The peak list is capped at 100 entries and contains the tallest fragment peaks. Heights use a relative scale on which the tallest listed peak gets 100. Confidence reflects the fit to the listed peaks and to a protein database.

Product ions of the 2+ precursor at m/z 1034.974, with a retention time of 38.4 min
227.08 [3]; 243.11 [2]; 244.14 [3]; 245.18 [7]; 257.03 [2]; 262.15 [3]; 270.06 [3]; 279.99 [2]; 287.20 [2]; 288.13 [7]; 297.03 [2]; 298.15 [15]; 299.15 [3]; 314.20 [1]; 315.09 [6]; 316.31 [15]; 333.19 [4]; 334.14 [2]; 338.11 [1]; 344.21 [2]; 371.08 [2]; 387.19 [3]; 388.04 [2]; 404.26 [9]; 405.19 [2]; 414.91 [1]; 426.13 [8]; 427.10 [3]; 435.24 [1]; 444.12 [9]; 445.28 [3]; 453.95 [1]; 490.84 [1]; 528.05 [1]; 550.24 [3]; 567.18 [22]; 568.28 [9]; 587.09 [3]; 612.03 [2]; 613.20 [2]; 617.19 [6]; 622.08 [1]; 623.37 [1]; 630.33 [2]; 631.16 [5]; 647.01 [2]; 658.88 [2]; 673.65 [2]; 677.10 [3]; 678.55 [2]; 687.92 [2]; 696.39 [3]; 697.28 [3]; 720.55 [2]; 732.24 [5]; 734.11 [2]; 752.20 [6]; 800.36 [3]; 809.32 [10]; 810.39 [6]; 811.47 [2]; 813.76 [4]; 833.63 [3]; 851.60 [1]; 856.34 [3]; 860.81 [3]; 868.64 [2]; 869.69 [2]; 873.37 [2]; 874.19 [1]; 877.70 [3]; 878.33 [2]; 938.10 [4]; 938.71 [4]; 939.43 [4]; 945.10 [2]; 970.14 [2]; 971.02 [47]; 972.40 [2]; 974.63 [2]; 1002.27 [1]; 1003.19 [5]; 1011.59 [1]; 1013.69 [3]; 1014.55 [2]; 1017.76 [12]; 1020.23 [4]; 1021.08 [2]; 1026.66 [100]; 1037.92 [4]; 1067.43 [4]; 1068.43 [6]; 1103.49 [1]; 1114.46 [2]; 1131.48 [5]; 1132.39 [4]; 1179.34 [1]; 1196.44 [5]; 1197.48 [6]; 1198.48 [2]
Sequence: EWQWSREEEIEYAASR (firm, 99%)
Molecular formula: C91H129N25O31 | Monoisotopic mass: 2067.9286 Da | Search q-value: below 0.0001 | Precursor neutral mass: 2067.933 Da
Identified fragments: 262.15 is y2 +SR; 333.19 is y3 +A; 404.26 is y4 +A; 567.18 is y5 +Y; 696.39 is y6 +E; 809.32 is y7 +I; 1067.43 is y9 +EE; 1196.44 is y10 +E; 444.12 is b3 +EWQ; 1131.48 is b8; 244.14 is y2-H2O; 315.09 is y3-H2O; 387.19 is y4-NH3; 550.24 is y5-NH3; 298.15 is b2-H2O; 426.13 is b3-H2O; 856.34 is b6-NH3; 288.13 is a2; 405.19 is y4 13C; 445.28 is b3 13C; 568.28 is y5 13C; 810.39 is y7 13C; 1132.39 is b8 13C

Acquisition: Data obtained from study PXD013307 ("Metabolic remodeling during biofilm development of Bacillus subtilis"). The specimen is from Bacillus subtilis subsp. subtilis NCIB 3610 = ATCC 6051 = DSM 10. Sample conditions: strain: NCIB 3610; material: pellicle biofilm cells; time: 32 h. The sample was digested using trypsin. Fragment ions were generated by HCD. Fragment masses are of low resolution, good to about 0.5 m/z.